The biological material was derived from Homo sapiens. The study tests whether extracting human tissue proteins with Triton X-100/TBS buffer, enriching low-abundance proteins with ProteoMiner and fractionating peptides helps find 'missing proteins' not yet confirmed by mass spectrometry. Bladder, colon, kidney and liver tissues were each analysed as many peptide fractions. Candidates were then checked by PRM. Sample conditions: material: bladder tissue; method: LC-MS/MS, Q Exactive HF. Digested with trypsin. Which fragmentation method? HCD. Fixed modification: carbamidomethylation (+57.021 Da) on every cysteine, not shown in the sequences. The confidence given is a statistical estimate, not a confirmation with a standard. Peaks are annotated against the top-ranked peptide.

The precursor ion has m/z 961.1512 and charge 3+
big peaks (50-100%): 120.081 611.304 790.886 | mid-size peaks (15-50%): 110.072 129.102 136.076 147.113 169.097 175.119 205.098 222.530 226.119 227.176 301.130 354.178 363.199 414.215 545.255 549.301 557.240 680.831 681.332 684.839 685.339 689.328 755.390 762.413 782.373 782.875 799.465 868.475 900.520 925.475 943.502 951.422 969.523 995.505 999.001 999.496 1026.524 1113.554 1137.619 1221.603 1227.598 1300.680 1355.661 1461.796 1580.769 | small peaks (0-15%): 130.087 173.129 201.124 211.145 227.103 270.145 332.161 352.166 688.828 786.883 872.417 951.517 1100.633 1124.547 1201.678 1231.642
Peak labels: 175.119 = y1 +R; 363.199 = y3 +ST; 549.301 = y5 +SV; 762.413 = y7 +NV; 925.475 = y8 +Y; 1026.524 = y9 +T; 1113.554 = y10 +S; 1227.598 = y11 +N; 1355.661 = y12 +Q; 1580.769 = y14 +PQ; 790.886 = y14(2+); 872.417 = y15(2+) +Y; 301.130 = b2 +YH; 414.215 = b3 +L; 545.255 = b4 +M; 755.390 = b6 +PI; 868.475 = b7 +I; 969.523 = b8 +T; 1137.619 = b10 +PA; 1300.680 = b11 +Y; 782.373 = y14-NH3(2+); 951.517 = b8-H2O; 169.097 = internal-PA; 211.145 = internal-PI; 226.119 = internal-PQ; 227.176 = internal-II; 270.145 = internal-TPA; 332.161 = internal-PAY; 354.178 = internal-PQQ; 110.072 = H immonium; 136.076 = Y immonium; 782.875 = y14-NH3(2+) 13C
Possible peptides:
#1 YHLMPIITPAYPQQNSTYNVSVSTR with an M+1 precursor: high
PTMs: none
Explained intensity: 54%
Bond coverage: 17 of 24
Source protein: Poly(A) polymerase alpha (PAPOLA, P51003)
Observed mass: 2880.432 Da (M+1 peak)